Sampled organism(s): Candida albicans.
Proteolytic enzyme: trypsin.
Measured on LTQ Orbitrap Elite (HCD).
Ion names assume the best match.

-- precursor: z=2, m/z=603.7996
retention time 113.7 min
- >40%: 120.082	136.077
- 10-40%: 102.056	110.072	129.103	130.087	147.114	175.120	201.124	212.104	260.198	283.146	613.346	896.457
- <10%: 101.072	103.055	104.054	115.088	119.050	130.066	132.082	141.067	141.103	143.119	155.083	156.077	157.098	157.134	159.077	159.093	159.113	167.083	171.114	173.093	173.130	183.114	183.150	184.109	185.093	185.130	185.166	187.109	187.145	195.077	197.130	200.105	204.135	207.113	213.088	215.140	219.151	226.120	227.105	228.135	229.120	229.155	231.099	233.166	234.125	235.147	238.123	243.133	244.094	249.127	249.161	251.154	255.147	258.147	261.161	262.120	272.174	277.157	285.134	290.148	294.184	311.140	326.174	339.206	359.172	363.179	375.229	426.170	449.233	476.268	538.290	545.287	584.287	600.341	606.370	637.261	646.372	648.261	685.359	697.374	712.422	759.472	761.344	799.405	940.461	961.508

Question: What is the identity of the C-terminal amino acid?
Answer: Residue: lysine (K).

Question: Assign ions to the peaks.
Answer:
| m/z | ion |
|---|---|
| 120.082 | imm. F |
| 129.103 | y_1-H2O |
| 130.087 | y_1-NH3 |
| 136.077 | imm. Y |
| 147.114 | y_1 |
| 184.109 | int. PN-CO |
| 201.124 | int. DL-CO |
| 212.104 | int. PN |
| 229.120 | int. DL |
| 234.125 | int. NF-CO |
| 260.198 | y_2 |
| 262.120 | int. NF |
| 283.146 | a_2 |
| 311.140 | b_2 |
| 359.172 | int. FPN |
| 375.229 | y_3 |
| 426.170 | int. FYD |
| 538.290 | y_4 |
| 637.261 | int. PNFYD |
| 685.359 | y_5 |
| 799.405 | y_6 |
| 896.457 | y_7 |

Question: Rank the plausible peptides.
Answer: YFPNFYDLK (99%)

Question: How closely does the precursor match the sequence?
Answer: Theoretical m/z 603.7951; mass error +7.4 ppm.

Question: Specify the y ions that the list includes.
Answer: y1, y2, y3, y4, y5, y6 and y7.